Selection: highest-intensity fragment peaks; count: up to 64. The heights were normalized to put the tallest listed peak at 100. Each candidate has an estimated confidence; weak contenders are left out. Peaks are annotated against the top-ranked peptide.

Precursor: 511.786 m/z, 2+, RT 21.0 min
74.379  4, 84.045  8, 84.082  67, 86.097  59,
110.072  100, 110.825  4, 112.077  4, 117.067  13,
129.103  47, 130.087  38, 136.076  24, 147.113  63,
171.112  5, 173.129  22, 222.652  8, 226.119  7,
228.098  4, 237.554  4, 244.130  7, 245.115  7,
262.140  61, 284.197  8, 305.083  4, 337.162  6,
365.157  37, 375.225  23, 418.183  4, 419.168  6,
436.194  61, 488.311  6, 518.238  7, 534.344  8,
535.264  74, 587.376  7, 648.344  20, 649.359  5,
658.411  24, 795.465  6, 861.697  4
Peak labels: 84.045 Imm-Q-NH3 | 84.082 Imm-K-NH3 | 86.097 Imm-L/I | 110.072 Imm-H | 129.103 y1-H2O | 130.087 y1-NH3 | 147.113 y1 | 171.112 internal AV | 228.098 b2 | 244.130 y2-H2O | 245.115 y2-NH3 | 262.140 y2 | 284.197 internal AVI | 337.162 a3 | 365.157 b3 | 375.225 y3 | 418.183 b4-H2O | 419.168 b4-NH3 | 436.194 b4 | 488.311 y4 | 518.238 b5-NH3 | 535.264 b5 | 587.376 y5 | 648.344 b6 | 658.411 y6 | 795.465 y7
Best candidate: (+27.99)-AQHAVILDK
Chance of being right: 0.90
Formula: C45H75N13O14
Calculated mass: 1021.5556 Da
Matched intensity: 87%
Source protein: 40S ribosomal protein S25 (SMACR_08177, A0A8S8ZLJ5)
Residues: 24-32
Taxon: Sordaria macrospora
Stretches of unproven order: A1-Q2

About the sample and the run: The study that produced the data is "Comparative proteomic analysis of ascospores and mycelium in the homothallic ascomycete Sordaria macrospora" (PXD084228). The origin of the sample is Sordaria macrospora. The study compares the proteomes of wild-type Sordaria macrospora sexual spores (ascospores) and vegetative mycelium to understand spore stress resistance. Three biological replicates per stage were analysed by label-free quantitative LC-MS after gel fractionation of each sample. Recorded for this sample: genotype: wild type; medium: SWG medium. Digest: trypsin. MS2 spectra: HCD, acquired on Q Exactive HF.